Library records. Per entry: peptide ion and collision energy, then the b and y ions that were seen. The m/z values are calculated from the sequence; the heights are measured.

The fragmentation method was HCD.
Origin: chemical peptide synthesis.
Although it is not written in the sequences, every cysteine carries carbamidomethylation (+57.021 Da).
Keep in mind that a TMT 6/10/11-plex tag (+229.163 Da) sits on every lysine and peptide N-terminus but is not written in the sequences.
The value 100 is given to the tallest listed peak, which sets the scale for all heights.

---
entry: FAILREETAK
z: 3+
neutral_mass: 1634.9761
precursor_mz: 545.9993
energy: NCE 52
mz: [339.205,376.276,377.239,415.776,447.313,448.276,544.819,548.361,561.360,674.444,677.403,806.446]
intensity: [1.0,27.0,59.0,2.0,19.0,100.0,2.0,11.0,43.0,9.0,4.0,3.0]
assignment: ["y4++","y1+","b1+","b5++","y2+","b2+","b7++","y3+","b3+","b4+","y4+","y5+"]

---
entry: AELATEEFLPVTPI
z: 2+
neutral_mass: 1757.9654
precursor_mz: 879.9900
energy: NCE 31
mz: [229.155,301.207,330.202,430.250,526.324,543.334,614.371,639.408,715.419,844.461,973.504,1120.572,1233.656,1330.709,1429.778,1530.825]
intensity: [100.0,1.0,33.0,3.0,26.0,5.0,12.0,2.0,8.0,15.0,43.0,59.0,70.0,1.0,5.0,3.0]
assignment: ["y2+","b1+","y3+","b2+","y5+","b3+","b4+","y6+","b5+","b6+","b7+","b8+","b9+","b10+","b11+","b12+"]

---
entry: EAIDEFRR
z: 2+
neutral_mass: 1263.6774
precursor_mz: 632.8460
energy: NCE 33
mz: [175.119,331.220,359.213,430.250,453.743,478.288,543.334,545.790,607.331,658.361,787.404,906.479,934.472,1090.573]
intensity: [100.0,3.0,13.0,8.0,2.0,8.0,8.0,21.0,19.0,43.0,19.0,7.0,9.0,46.0]
assignment: ["y1+","y2+","b1+","b2+","y7++","y3+","b3+","b7++","y4+","b4+","b5+","y7+","b6+","b7+"]

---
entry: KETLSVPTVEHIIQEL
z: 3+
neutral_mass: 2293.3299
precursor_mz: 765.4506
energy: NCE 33
mz: [132.102,261.145,358.739,389.203,409.263,465.805,502.287,509.321,558.855,607.381,657.905,707.440,752.430,771.961,840.490,897.032,953.574,1017.634,1116.703,1178.642]
intensity: [3.7,1.2,3.7,4.9,2.5,4.9,2.5,14.8,34.6,1.2,13.6,18.5,2.5,100.0,22.2,8.6,3.7,3.7,7.4,2.5]
assignment: ["y1+","y2+","b2++","y3+","b3++","b4++","y4+","b5++","b6++","b7++","b8++","b9++","y6+","b10++","b11++","b12++","b13++","b5+","b6+","y10+"]

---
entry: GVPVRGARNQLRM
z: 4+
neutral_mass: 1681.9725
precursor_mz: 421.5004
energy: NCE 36
mz: [150.058,287.192,306.159,341.552,369.745,379.567,386.260,398.256,409.227,419.243,422.253,433.247,433.774,459.947,473.256,511.825,547.302,568.846,582.381,661.345,689.417]
intensity: [5.0,24.0,12.0,12.0,4.0,5.0,100.0,4.0,6.0,12.0,36.0,5.0,8.0,8.0,18.0,3.0,28.0,6.0,5.0,6.0,3.0]
assignment: ["y1+","b1+","y2+","b8+++","b5++","b9+++","b2+","b6++","y6++","y3+","b10+++","y11+++","b7++","b11+++","y8++","b8++","y4+","b9++","b4+","y5+","b11++"]

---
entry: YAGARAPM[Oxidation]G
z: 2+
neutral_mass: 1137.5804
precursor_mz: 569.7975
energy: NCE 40
mz: [223.075,320.127,374.719,391.165,393.234,410.237,458.764,464.271,521.292,532.281,592.329,675.324,746.361,748.430]
intensity: [10.0,30.0,100.0,4.0,43.0,20.0,4.0,27.0,33.0,1.0,41.0,3.0,6.0,3.0]
assignment: ["y2+","y3+","b5++","y4+","b1+","b6++","b7++","b2+","b3+","b8++","b4+","y7+","y8+","b5+"]